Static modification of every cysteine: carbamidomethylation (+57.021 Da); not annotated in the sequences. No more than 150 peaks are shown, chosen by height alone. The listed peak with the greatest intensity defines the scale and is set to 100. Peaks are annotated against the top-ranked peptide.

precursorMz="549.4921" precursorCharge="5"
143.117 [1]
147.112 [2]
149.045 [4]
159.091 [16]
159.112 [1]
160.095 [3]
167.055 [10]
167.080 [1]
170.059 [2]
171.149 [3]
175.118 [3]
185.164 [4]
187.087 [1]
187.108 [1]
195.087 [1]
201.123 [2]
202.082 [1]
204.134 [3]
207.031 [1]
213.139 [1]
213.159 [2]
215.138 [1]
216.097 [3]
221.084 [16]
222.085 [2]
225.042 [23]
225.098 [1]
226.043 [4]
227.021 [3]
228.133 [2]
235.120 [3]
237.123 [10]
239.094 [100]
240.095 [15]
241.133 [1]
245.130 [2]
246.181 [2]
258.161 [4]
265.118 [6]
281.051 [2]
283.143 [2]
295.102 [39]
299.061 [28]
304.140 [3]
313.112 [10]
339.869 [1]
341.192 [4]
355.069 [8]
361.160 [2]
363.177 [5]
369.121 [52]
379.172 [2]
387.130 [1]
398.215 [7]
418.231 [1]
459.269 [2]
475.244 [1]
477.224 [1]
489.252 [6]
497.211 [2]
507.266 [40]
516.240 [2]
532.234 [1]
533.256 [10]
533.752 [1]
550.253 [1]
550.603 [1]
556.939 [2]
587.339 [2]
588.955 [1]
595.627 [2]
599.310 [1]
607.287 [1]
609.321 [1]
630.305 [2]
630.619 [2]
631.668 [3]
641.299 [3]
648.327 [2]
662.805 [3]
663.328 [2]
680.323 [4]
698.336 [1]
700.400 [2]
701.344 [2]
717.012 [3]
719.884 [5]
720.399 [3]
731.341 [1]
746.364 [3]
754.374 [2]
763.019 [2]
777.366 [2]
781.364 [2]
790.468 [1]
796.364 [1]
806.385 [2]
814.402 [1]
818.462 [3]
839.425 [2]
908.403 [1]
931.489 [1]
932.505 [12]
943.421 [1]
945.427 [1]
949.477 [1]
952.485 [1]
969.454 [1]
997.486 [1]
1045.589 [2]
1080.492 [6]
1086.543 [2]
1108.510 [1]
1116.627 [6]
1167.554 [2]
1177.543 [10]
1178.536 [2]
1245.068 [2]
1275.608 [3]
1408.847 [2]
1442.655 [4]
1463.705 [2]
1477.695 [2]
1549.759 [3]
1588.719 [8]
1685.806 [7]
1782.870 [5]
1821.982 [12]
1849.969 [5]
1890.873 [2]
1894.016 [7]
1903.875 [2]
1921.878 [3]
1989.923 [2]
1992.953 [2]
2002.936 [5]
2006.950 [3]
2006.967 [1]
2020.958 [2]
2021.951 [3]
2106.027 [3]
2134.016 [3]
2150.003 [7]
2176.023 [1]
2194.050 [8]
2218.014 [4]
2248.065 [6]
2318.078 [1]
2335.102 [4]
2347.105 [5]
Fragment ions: no assignments
Sequence: unidentified
Observed mass: 2742.424 Da

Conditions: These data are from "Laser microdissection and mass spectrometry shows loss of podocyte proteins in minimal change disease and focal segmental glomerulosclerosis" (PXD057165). The sample analysed here came from Homo sapiens. Conditions of this sample: material: kidney glomeruli (laser-microdissected, FFPE biopsy); clinical group: control (time zero kidney transplant). Peptides were generated by digestion with trypsin. Note that the instrument was Q Exactive.